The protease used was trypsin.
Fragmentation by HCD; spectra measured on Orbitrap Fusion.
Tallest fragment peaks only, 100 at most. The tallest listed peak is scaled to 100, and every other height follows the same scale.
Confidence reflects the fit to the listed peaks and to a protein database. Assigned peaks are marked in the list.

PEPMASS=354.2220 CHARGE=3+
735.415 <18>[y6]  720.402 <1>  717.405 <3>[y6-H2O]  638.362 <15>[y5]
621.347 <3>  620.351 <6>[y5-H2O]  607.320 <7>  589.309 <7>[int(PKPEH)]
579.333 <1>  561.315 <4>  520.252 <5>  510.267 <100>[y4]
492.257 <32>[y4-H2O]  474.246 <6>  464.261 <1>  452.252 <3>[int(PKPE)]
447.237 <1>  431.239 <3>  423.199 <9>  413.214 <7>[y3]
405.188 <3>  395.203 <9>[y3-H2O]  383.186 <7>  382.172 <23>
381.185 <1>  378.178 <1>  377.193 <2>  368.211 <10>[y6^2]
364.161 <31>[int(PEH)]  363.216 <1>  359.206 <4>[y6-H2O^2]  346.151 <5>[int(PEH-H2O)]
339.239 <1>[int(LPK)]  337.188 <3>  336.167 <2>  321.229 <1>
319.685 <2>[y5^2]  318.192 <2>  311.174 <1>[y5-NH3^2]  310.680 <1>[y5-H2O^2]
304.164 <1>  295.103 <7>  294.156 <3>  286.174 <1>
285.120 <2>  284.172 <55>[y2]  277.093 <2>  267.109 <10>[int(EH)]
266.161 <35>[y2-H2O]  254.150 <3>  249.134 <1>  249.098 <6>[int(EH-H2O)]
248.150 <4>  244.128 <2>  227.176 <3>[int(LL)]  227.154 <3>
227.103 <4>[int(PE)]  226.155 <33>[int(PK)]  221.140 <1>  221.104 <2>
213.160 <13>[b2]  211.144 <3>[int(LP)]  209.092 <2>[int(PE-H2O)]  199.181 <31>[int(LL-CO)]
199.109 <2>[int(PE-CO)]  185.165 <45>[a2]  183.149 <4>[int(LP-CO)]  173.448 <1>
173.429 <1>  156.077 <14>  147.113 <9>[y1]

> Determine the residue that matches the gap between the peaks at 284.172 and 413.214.
The difference is 129.042, which corresponds to glutamate (E), residue mass 129.043.

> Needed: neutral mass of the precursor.
Computed: 1059.644 Da. Method: (m/z − 1.00728) × 3.

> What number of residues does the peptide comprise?
9 amino acid residues.

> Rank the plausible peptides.
VLLPKPEHK
ID confidence: 0.99

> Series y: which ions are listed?
y1, y2, y3, y4, y5 and y6.

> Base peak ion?
m/z 510.267 is assigned as y4, that is, the last 4 residues (PEHK), charge 1+.

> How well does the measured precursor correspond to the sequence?
The m/z calculates to 354.2220, so the error is +0.1 ppm.